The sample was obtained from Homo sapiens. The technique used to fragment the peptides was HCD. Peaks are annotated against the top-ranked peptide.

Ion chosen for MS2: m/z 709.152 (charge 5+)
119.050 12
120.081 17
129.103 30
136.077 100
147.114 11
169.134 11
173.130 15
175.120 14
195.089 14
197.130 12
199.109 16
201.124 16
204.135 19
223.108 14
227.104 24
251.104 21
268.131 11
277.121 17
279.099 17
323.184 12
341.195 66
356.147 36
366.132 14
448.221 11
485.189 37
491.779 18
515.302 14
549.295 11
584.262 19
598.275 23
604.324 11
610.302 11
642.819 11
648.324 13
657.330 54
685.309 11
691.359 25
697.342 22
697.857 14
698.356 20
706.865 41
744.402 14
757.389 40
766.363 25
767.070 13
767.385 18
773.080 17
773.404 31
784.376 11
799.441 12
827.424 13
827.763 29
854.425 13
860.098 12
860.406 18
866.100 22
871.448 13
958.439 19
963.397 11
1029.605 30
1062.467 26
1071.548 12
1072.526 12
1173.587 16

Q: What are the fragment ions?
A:
mz,ion
147.114,y1
204.135,y2
341.195,y3
491.779,y8²⁺
549.295,y9²⁺
657.330,y11²⁺
706.865,y12²⁺
757.389,y13²⁺
773.080,y20³⁺
827.424,y21³⁺
197.130,b2
584.262,b5
697.342,b6
784.376,b7
1062.467,b9
958.439,b16²⁺
129.103,y1-H2O
323.184,y3-H2O
648.324,y11-H2O²⁺
697.857,y12-H2O²⁺
698.356,y12-NH3²⁺
766.363,b7-H2O
169.134,a2
173.130,internal LS-CO
195.089,internal HG
199.109,internal PE-CO
201.124,internal LS
223.108,internal SY-CO
227.104,internal PE
251.104,internal SY
279.099,internal YD
356.147,internal PEE
366.132,internal SYD
485.189,internal PEEE
598.275,internal PEEEL
685.309,internal PEEELS
136.077,imm Y
827.763,y21³⁺ M+1

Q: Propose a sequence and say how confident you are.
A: VPEEELSYDYSGRYLNLTVSEDKERLDHGK
Assignment confidence: very strong, 98%

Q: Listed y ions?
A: y1, y2, y3, y8, y9, y11, y12, y13, y20 and y21.

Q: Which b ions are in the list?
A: b2, b5, b6, b7, b9 and b16.

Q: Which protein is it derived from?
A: Histone-lysine N-methyltransferase SETMAR (SETMAR, Q53H47), residues 253 to 282.